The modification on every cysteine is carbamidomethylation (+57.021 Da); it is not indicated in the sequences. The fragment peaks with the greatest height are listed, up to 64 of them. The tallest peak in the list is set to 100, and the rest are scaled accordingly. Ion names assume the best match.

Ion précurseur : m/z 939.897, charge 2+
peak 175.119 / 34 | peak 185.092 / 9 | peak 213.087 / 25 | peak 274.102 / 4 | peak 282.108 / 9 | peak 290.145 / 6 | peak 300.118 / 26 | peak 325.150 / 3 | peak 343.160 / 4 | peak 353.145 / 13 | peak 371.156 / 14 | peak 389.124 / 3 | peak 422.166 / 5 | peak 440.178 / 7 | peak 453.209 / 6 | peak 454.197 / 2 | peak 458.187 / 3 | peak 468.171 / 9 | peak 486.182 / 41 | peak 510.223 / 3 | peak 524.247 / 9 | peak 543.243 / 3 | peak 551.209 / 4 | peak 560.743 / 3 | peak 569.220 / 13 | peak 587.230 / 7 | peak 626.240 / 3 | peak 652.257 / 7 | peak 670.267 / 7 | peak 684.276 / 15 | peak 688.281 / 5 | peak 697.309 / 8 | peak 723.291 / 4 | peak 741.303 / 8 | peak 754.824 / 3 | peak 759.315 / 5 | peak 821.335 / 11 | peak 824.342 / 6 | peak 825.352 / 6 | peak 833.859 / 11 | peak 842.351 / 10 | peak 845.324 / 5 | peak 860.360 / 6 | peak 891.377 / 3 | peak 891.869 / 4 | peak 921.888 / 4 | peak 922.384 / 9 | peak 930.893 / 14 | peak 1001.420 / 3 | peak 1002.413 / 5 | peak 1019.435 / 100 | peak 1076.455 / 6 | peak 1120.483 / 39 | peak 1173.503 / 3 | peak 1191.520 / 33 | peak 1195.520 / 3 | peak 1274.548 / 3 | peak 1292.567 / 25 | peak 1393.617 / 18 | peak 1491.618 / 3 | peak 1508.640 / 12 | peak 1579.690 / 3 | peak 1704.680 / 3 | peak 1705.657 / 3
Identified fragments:
ion	m/z
y1	175.12
y2	290.15
y3	453.21
y4	524.25
y5	684.28
y6	821.34
y7	922.38
y8	1019.44
y8 2+	510.22
y9	1120.48
y9 2+	560.74
y10	1191.52
y11	1292.57
y12	1393.62
y12 2+	697.31
y13	1508.64
y13 2+	754.82
y14	1579.69
y15 2+	833.86
y16 2+	891.38
b2	213.09
b3	300.12
b4	371.16
b5	486.18
b6	587.23
b7	688.28
b8	759.32
b9	860.36
b12	1195.52
b16	1704.68
y8-H2O	1001.42
y8-NH3	1002.41
y10-H2O	1173.50
y11-H2O	1274.55
y13-NH3	1491.62
y15-NH3 2+	825.35
b3-H2O	282.11
b4-H2O	353.15
b5-H2O	468.17
b6-H2O	569.22
b7-H2O	670.27
b8-H2O	741.30
b9-H2O	842.35
a2	185.09
a4	343.16
a5	458.19
parent-H2O 2+	930.89
internal-DSA	274.10
Interpretation: PDSADTTATPTHCAYDR
Probability: 99%
Mods: only the fixed ones
Calculated mass: 1877.7850 Da
Protein match: Deoxyribonuclease-1 (DNASE1, P24855)

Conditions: The origin of the sample is Homo sapiens. Conditions of this sample: material: urine; clinical group: healthy; extract: protein fraction (ultrafiltration retentate, digested); fraction: fraction 6; method: LC-MS/MS, Q Exactive. Fragmentation used: HCD.